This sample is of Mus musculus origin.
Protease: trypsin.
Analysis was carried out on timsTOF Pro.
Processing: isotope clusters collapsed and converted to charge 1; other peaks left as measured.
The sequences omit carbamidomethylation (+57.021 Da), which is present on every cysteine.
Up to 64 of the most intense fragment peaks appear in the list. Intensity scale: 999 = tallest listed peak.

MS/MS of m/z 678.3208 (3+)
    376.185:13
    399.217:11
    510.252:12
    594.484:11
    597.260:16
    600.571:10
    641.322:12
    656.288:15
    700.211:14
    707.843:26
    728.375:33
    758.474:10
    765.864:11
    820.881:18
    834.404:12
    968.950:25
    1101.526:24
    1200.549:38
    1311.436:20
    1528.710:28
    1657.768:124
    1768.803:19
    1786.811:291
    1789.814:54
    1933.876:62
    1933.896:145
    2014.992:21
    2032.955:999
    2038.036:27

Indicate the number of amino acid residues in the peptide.
Residue count: 16.

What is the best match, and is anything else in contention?
VFEENK(+86.04)EDDLSELSHR
Posterior probability: 90%

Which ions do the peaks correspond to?
parent = 2032.96, y14 = 1786.81, y13 = 1657.77, y15 = 1933.88, y10 = 1200.55, y6 = 728.38, y12 = 1528.71, y11^2 = 707.84, y14-H2O = 1768.80, y13-NH3^2 = 820.88, b3 = 376.19